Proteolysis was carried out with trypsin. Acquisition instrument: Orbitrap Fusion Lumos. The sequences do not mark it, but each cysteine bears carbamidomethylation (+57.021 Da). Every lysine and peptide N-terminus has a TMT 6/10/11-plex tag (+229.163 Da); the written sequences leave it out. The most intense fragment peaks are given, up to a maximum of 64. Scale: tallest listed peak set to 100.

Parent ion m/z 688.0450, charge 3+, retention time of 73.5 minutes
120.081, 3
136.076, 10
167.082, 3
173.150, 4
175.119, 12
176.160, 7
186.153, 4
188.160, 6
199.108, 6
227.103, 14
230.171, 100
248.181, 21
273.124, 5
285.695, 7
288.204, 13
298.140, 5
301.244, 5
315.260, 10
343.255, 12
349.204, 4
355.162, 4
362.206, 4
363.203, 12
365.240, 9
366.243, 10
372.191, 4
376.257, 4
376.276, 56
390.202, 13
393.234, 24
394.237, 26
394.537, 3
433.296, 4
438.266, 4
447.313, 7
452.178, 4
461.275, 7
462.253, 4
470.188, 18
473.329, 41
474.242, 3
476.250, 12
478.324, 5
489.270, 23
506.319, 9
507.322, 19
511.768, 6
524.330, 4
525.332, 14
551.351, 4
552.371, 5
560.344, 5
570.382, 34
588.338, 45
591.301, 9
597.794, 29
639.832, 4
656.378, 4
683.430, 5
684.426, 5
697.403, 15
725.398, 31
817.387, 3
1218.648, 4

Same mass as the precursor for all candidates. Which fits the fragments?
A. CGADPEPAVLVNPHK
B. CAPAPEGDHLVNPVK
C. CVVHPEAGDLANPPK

The answer is C, CVVHPEAGDLANPPK.

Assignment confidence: 99%
Assignments: int. PE-CO 199.108, int. PE 227.103, whole tag 230.171, y3^2 285.695, int. PEA 298.140, int. PEAG 355.162, a1 362.206, b4^2 363.203, y1 376.276, b1 390.202, a2 461.275, int. PEAGD 470.188, y2 473.329, b6^2 476.250, b2 489.270, b7^2 511.768, y3-H2O 552.371, a3 560.344, y3 570.382, b3 588.338, b9^2 597.794, y4 684.426, a4 697.403, b4 725.398